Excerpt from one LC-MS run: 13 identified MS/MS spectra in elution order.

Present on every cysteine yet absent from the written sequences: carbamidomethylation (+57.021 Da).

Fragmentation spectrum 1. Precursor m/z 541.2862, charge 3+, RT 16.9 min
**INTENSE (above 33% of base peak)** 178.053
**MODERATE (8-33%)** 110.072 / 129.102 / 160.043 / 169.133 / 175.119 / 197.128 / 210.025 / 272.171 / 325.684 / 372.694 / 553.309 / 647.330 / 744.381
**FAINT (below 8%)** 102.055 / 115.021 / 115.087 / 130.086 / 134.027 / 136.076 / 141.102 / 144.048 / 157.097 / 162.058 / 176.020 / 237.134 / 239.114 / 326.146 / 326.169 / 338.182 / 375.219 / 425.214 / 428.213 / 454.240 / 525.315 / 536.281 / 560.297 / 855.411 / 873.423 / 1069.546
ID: KSTHVPVEPSCKPR, probability 0.99
Formula: C69H116N22O21S | Matched intensity: 44%
Marked peaks: E immonium = 102.055; H immonium = 110.072; y(1) = 175.119; y(2) = 272.171; b(6)^2 = 325.684; STH internal = 326.146; PVE internal = 326.169; THV internal = 338.182; y(6)^2 = 372.694; b(7)^2 = 375.219; STHV internal = 425.214; y(7)-H2O^2 = 428.213; b(4) = 454.240; a(5) = 525.315; b(5)-NH3 = 536.281; b(5) = 553.309; y(4) = 560.297; y(5) = 647.330; y(6) = 744.381; y(7)-H2O = 855.411; y(7) = 873.423; y(9) = 1069.546

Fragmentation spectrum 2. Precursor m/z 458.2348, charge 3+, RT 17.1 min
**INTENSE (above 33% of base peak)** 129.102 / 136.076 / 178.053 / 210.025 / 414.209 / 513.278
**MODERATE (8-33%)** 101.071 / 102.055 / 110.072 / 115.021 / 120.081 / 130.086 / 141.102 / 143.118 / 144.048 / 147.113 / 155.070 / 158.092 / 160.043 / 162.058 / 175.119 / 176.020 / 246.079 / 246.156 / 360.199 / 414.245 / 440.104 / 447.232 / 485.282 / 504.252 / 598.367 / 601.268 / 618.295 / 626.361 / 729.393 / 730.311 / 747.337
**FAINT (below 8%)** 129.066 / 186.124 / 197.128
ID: ARGEVIENGSNAR, probability 0.99
Formula: C54H93N21O21 | Matched intensity: 41%
Marked peaks: E immonium = 102.055; y(1)-NH3 = 158.092; y(1) = 175.119; y(2) = 246.156; y(3) = 360.199; b(4) = 414.209; y(4) = 447.232; a(5) = 485.282; y(5) = 504.252; b(5) = 513.278; a(6) = 598.367; y(6)-NH3 = 601.268; y(6) = 618.295; b(6) = 626.361; y(7)-NH3 = 730.311; y(7) = 747.337

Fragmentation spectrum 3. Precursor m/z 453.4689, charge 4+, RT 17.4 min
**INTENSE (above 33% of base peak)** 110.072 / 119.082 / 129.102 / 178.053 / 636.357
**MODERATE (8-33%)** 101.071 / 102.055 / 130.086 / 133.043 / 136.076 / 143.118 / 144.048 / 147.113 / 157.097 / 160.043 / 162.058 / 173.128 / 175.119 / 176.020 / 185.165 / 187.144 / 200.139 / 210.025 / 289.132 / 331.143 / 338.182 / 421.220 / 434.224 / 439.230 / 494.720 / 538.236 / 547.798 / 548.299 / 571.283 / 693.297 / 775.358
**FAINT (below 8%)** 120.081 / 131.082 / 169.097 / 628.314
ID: TVHTLSPSSDSQHGTEK, probability 0.90
Formula: C74H119N23O30 | Matched intensity: 37%
Marked peaks: Q immonium = 101.071; E immonium = 102.055; H immonium = 110.072; y(1)-H2O = 129.102; y(1)-NH3 = 130.086; y(1) = 147.113; a(2) = 173.128; b(3) = 338.182; b(4)-H2O = 421.220; y(4) = 434.224; b(4) = 439.230; y(9)^2 = 494.720; y(10)^2 = 538.236; y(5) = 571.283

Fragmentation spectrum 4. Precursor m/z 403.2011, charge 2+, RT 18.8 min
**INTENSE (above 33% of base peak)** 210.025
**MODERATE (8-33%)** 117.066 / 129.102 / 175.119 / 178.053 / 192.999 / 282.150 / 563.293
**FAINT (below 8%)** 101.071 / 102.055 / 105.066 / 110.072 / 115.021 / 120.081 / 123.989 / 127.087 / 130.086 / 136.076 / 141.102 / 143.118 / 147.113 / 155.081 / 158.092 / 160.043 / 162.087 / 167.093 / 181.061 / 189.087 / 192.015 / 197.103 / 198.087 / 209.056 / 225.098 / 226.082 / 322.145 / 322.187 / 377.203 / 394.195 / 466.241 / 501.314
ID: QNPGSFR, probability 0.95
Formula: C34H52N12O11 | Matched intensity: 25%
Marked peaks: a(1) = 101.071; F immonium = 120.081; y(1)-NH3 = 158.092; y(1) = 175.119; b(2)-H2O = 225.098; b(2)-NH3 = 226.082; y(5)^2 = 282.150; y(2) = 322.187; parent-H2O^2 = 394.195; y(4) = 466.241; y(5) = 563.293

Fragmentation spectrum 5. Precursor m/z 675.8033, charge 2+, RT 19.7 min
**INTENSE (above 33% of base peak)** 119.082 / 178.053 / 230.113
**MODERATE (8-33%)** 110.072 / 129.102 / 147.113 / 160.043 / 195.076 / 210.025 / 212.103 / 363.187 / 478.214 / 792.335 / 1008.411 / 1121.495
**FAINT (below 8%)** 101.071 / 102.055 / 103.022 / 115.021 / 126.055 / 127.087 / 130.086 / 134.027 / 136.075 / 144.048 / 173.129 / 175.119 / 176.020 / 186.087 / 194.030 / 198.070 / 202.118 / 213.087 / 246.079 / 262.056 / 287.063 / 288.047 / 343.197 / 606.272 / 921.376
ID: TQLSEDAQDSEK, probability 0.99
Formula: C53H87N15O26 | Matched intensity: 47%
Marked peaks: Q immonium = 101.071; E immonium = 102.055; y(1)-H2O = 129.102; y(1)-NH3 = 130.086; y(1) = 147.113; a(2) = 202.118; b(2)-H2O = 212.103; b(2)-NH3 = 213.087; b(2) = 230.113; b(3) = 343.197; y(3) = 363.187; y(4) = 478.214; y(5) = 606.272; y(7) = 792.335; y(8) = 921.376; y(9) = 1008.411; y(10) = 1121.495

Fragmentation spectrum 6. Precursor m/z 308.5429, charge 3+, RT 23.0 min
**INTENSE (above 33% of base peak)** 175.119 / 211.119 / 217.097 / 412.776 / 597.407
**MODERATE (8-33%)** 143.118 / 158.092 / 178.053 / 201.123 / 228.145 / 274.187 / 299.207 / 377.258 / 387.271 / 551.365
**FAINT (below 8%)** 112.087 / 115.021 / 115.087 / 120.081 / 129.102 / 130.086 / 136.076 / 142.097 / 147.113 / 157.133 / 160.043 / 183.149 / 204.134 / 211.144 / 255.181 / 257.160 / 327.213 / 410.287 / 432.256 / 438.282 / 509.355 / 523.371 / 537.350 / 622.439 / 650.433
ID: VARPIIVR, probability 0.99
Formula: C42H78N14O9 | Matched intensity: 62%
Marked peaks: R-NH3 immonium = 112.087; a(2) = 143.118; y(1)-NH3 = 158.092; y(1) = 175.119; PI-CO internal = 183.149; PI internal = 211.144; AR internal = 228.145; y(2)-NH3 = 257.160; y(2) = 274.187; y(5)^2 = 299.207; b(3) = 327.213; y(6)^2 = 377.258; y(3) = 387.271; y(7)^2 = 412.776; ARPI internal = 438.282; a(5) = 509.355; b(5) = 537.350; y(5) = 597.407; a(6) = 622.439; b(6) = 650.433

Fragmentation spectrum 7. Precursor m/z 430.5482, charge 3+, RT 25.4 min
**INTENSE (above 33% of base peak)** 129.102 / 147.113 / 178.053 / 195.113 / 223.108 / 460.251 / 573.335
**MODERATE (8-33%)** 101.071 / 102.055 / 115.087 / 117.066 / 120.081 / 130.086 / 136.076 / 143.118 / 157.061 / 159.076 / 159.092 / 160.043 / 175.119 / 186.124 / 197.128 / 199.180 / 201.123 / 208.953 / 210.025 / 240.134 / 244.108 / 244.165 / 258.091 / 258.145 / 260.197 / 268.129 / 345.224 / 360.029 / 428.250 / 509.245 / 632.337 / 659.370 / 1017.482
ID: SGKPCQGWEIK, probability 0.90
Formula: C56H88N16O17S | Matched intensity: 30%
Marked peaks: Q immonium = 101.071; E immonium = 102.055; a(2) = 117.066; y(1)-H2O = 129.102; y(1)-NH3 = 130.086; y(1) = 147.113; W immonium = 159.092; y(2) = 260.197; y(8)^2 = 509.245; y(5) = 632.337; y(8) = 1017.482

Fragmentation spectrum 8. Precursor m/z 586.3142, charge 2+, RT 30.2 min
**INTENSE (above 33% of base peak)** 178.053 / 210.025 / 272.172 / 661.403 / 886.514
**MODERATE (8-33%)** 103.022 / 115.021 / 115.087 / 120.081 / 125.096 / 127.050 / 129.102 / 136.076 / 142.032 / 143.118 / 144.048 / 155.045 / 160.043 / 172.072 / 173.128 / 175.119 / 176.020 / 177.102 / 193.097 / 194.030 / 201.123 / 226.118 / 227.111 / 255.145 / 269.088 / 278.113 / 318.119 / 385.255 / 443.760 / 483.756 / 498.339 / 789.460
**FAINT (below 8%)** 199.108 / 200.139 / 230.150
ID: GNNPQYILPR, probability 0.99
Formula: C52H82N16O15 | Matched intensity: 39%
Marked peaks: Y immonium = 136.076; b(2)-NH3 = 155.045; b(2) = 172.072; y(1) = 175.119; y(2)-NH3 = 255.145; b(3)-NH3 = 269.088; y(2) = 272.172; y(3) = 385.255; y(7)^2 = 443.760; y(4) = 498.339; y(5) = 661.403; y(6) = 789.460; y(7) = 886.514

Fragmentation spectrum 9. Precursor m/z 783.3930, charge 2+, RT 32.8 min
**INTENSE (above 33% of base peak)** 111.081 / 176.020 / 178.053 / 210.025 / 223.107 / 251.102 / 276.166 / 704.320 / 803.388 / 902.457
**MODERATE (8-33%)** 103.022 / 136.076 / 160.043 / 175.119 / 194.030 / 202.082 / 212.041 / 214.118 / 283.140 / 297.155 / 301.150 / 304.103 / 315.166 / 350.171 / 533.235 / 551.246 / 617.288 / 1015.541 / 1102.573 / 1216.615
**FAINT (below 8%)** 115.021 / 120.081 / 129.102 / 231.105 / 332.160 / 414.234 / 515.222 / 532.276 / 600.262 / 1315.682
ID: SYVNSIVVSPEDTR, probability 0.99
Formula: C67H108N18O25 | Matched intensity: 61%
Marked peaks: Y immonium = 136.076; y(1) = 175.119; NS internal = 202.082; VN internal = 214.118; a(2) = 223.107; b(2) = 251.102; y(2) = 276.166; VNS-H2O internal = 283.140; NSI-H2O internal = 297.155; VNS internal = 301.150; NSI internal = 315.166; b(3)-H2O = 332.160; b(3) = 350.171; VNSI internal = 414.234; b(5)-H2O = 533.235; b(5) = 551.246; y(5)-NH3 = 600.262; y(5) = 617.288; y(6) = 704.320; y(7) = 803.388; y(8) = 902.457; y(9) = 1015.541; y(10) = 1102.573; y(11) = 1216.615; y(12) = 1315.682

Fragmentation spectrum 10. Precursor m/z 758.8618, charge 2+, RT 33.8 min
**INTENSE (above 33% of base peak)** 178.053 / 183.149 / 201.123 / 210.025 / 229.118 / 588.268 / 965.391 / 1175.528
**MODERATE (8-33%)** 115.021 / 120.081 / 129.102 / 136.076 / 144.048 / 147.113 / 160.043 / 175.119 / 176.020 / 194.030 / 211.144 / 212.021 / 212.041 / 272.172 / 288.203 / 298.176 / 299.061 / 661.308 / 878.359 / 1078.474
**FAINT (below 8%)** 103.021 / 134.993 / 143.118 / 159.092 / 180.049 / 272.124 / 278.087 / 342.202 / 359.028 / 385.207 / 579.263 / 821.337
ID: DIIPLSGCGACTPR, probability 0.99
Formula: C62H105N19O21S2 | Matched intensity: 56%
Marked peaks: y(1) = 175.119; IP-CO internal = 183.149; a(2) = 201.123; IP internal = 211.144; b(2) = 229.118; y(2) = 272.172; PLS internal = 298.176; b(3) = 342.202; y(11)-H2O^2 = 579.263; y(11)^2 = 588.268; y(6) = 661.308; y(7) = 821.337; y(8) = 878.359; y(9) = 965.391; y(10) = 1078.474; y(11) = 1175.528

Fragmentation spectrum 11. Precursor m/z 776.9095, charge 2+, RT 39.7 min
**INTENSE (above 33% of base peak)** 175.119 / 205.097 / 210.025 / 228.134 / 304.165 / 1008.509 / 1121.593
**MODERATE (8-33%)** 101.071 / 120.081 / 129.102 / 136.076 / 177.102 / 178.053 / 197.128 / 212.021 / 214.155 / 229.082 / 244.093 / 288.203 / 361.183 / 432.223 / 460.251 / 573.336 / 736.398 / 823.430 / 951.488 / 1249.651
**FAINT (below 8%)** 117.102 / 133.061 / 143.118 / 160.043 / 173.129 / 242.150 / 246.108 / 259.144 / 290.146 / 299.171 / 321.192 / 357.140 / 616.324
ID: GFVQIGQSYLVADR, probability 0.99
Formula: C70H109N19O21 | Matched intensity: 72%
Marked peaks: Q immonium = 101.071; F immonium = 120.081; Y immonium = 136.076; y(1) = 175.119; a(2) = 177.102; b(2) = 205.097; QI-CO internal = 214.155; VQ internal = 228.134; QI internal = 242.150; y(2) = 290.146; QIG internal = 299.171; b(3) = 304.165; y(3) = 361.183; b(4) = 432.223; y(4) = 460.251; y(5) = 573.336; y(11)-H2O^2 = 616.324; y(6) = 736.398; y(7) = 823.430; y(8) = 951.488; y(9) = 1008.509; y(10) = 1121.593; y(11) = 1249.651

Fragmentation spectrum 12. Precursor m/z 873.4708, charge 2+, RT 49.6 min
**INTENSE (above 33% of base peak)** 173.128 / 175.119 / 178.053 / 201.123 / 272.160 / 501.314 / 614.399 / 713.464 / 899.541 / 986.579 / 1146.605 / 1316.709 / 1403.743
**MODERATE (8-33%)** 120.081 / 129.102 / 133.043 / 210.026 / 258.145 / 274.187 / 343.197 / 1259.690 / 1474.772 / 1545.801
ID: SIAASGLCSWVINIVR, probability 0.99
Formula: C77H128N22O22S | Matched intensity: 90%
Marked peaks: C(cam) immonium = 133.043; a(2) = 173.128; y(1) = 175.119; b(2) = 201.123; SGL internal = 258.145; b(3) = 272.160; y(2) = 274.187; b(4) = 343.197; y(4) = 501.314; y(5) = 614.399; y(6) = 713.464; y(7) = 899.541; y(8) = 986.579; y(9) = 1146.605; y(10) = 1259.690; y(11) = 1316.709; y(12) = 1403.743; y(13) = 1474.772; y(14) = 1545.801

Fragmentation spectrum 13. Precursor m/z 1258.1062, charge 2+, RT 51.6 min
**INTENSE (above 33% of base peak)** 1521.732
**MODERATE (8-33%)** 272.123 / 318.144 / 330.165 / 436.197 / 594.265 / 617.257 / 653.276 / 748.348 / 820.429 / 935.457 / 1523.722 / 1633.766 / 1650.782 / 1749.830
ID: TSTFSELVEPQFVDDIISATCR, probability 0.90
Formula: C109H171N27O39S | Matched intensity: 88%
Marked peaks: b(3)-H2O = 272.123; SEL internal = 330.165; y(3) = 436.197; y(5) = 594.265; b(6) = 653.276; b(7)-H2O = 748.348; y(7) = 820.429; y(8) = 935.457; y(13) = 1521.732; y(14)-NH3 = 1633.766; y(14) = 1650.782; y(15) = 1749.830

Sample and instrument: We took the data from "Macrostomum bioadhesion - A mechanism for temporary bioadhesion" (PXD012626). The sample was sourced from Macrostomum lignano. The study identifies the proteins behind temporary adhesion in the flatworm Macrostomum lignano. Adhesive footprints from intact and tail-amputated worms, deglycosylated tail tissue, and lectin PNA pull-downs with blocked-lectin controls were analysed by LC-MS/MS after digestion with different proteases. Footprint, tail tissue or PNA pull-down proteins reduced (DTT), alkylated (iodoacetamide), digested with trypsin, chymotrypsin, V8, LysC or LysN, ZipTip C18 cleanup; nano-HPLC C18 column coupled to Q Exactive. Sample details: strain: DV1; material: adhesive footprints. The protein sample was treated with trypsin for digestion. Instrument = Q Exactive; fragmentation = HCD.